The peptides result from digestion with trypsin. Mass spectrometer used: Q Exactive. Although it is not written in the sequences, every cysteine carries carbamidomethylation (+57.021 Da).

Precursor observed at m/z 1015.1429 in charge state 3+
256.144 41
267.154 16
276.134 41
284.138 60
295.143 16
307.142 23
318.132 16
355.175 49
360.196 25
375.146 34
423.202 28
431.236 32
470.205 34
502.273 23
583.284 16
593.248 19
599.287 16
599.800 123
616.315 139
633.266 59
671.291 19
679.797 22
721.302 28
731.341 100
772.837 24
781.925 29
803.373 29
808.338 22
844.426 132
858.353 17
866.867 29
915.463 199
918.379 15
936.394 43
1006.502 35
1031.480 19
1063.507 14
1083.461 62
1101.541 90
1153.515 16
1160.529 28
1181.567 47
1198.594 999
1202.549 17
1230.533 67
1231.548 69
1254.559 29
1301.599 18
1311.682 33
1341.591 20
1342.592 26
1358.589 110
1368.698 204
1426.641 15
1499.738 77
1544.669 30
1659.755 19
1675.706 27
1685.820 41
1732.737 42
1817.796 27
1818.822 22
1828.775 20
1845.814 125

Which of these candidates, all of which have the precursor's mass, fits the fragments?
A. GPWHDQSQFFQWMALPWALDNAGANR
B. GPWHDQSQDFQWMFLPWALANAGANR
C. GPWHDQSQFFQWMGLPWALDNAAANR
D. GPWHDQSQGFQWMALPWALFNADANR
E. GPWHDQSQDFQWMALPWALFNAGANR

C

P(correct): 0.99
Labelled peaks: 1198.594 -> y11, 1368.698 -> y13, 915.463 -> y9, 616.315 -> y6, 844.426 -> y8, 1845.814 -> b15, 599.800 -> y11++, 1358.589 -> b11, 731.341 -> y7, 1101.541 -> y10, 1499.738 -> y14, 1230.533 -> b10, 1083.461 -> b9, 284.138 -> internal-PW, 355.175 -> internal-PWA, 1181.567 -> y11-NH3, 936.394 -> b8, 1732.737 -> b14, 1685.820 -> y15, 276.134 -> internal-QF, 256.144 -> internal-PW-CO, 375.146 -> internal-WMG, 1311.682 -> y12, 431.236 -> y4, 1544.669 -> b12, 866.867 -> b14++, 721.302 -> b6, 423.202 -> internal-QFF, 1675.706 -> b13, 360.196 -> y3, 772.837 -> b12++, 502.273 -> y5, 808.338 -> b7, 679.797 -> b11++, 1828.775 -> b15-NH3, 593.248 -> b5, 671.291 -> b11-NH3++, 858.353 -> b14-NH3++, 583.284 -> internal-PWALD, 295.143 -> internal-FF, 599.287 -> y6-NH3, 1426.641 -> b25-NH3++, 918.379 -> b8-H2O